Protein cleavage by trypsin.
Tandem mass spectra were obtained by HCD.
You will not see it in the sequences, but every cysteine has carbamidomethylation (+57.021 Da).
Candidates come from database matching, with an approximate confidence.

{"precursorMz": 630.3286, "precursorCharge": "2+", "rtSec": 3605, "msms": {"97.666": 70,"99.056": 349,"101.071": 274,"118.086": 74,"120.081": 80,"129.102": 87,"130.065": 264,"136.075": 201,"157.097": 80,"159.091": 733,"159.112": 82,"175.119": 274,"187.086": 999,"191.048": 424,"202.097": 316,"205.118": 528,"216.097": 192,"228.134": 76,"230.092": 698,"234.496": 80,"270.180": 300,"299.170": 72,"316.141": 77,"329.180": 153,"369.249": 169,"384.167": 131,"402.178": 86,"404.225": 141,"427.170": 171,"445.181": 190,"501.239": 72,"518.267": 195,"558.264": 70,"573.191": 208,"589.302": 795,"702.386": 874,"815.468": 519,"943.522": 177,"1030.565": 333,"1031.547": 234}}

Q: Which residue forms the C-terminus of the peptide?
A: R = arginine.

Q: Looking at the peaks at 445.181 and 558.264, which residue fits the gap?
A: A gap of 113.083 fits leucine or isoleucine (L/I), residue mass 113.084.

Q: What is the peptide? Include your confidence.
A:
1. [+43.0058]-WSQLLANSAAR	secure

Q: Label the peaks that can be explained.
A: imm. Q = 101.071; imm. W = 159.091; y1 = 175.119; a1 = 202.097; internal SQ = 216.097; b1 = 230.092; internal LAN = 299.170; internal SQL = 329.180; y4 = 404.225; b3-H2O = 427.170; b3 = 445.181; y5-NH3 = 501.239; y5 = 518.267; b4 = 558.264; y6 = 589.302; y7 = 702.386; y8 = 815.468; y9 = 943.522; y10 = 1030.565

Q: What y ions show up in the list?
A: y1, y4, y5, y6, y7, y8, y9 and y10.

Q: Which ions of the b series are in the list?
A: b1, b3 and b4.

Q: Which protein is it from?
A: Spectrin alpha chain, non-erythrocytic 1 (SPTAN1, Q13813), residues 2065 to 2075.